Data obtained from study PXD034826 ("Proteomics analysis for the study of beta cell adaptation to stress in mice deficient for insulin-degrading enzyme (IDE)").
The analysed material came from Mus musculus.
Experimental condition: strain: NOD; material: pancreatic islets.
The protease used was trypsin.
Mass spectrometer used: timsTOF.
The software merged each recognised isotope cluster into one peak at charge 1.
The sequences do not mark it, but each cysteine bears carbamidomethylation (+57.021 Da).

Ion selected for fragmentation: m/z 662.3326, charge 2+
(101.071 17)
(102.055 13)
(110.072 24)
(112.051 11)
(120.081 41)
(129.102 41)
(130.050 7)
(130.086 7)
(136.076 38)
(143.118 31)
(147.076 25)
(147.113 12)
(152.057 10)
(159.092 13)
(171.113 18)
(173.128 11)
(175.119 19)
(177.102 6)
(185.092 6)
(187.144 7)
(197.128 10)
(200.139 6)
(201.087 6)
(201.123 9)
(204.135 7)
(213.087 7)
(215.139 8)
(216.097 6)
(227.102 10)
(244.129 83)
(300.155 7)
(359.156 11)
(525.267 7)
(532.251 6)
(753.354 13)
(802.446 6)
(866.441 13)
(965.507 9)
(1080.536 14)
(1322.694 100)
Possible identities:
* FPEHELIVDPQ, probability 99%
PTMs: none
Intensity explained: 40%
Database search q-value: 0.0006
Protein match: Hypoxia up-regulated protein 1 (Hyou1, Q9JKR6)
Location: 120-130
Observed mass: 1322.651 Da
Identified fragments: 147.08: y1 | 244.13: y2 | 359.16: y3 | 753.35: b6 | 866.44: b7 | 965.51: b8 | 1080.54: b9 | 130.05: y1-NH3 | 227.10: y2-NH3 | 101.07: imm(Q) | 102.06: imm(E) | 110.07: imm(H) | 120.08: imm(F)